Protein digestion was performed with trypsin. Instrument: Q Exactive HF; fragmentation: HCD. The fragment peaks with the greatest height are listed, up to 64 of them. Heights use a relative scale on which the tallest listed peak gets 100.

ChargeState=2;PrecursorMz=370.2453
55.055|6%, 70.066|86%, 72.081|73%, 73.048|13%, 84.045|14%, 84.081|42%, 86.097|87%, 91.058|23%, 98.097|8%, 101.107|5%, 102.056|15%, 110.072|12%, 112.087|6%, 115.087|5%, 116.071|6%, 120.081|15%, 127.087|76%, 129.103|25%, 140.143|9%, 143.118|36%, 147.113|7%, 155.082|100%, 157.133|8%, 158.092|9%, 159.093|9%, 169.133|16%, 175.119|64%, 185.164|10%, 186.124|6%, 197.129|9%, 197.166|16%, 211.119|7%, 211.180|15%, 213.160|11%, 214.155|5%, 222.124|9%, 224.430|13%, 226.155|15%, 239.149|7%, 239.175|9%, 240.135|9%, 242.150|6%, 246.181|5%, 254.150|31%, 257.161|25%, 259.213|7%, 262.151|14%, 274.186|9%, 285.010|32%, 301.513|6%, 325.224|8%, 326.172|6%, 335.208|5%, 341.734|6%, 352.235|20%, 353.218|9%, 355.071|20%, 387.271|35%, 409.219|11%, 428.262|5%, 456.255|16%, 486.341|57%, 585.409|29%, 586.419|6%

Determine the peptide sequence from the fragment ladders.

Precursor record: m/z 370.2453 | charge 2+ | neutral mass 738.476 Da.

From the C-terminus, the y series, with water plus one proton (19.018) as its origin:
y1 175.119: +156.101 = R
y2 274.186: +99.067 = V
y3 387.271: +113.085 = L/I
y4 486.341: +99.070 = V
y5 585.409: +99.068 = V
The whole peptide (MH+) lies 154.07 above the last y ion, matching a gap consistent with G + P

b series read N-terminus first; origin at a proton (1.007):
b2 155.082: +154.075 = a gap consistent with G + P
b3 254.150: +99.068 = V
b4 353.218: +99.068 = V
How far from the last b ion to MH+ minus water? 368.25 = a stretch that the mass alone does not identify

These singly charged ions give only part of the sequence: <gap 154.075>VVLVR. Leu and Ile weigh the same, so both are written L.

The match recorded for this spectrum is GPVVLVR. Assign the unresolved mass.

154.075: GP, 154.074 by calculation
Its calculated mass is 738.475 Da, and the precursor gives 738.476.

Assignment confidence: 0.99
Fragment annotation:
70.066: immonium P
72.081: immonium V
86.097: immonium L/I
112.087: immonium R-NH3
127.087: a2
155.082: b2
158.092: y1-NH3
169.133: int. PV-CO
175.119: y1
185.164: int. VL-CO
197.129: int. PV
213.160: int. VL
226.155: a3
254.150: b3
257.161: y2-NH3
274.186: y2
325.224: a4
335.208: b4-H2O
341.734: y6^2+
353.218: b4
387.271: y3
486.341: y4
585.409: y5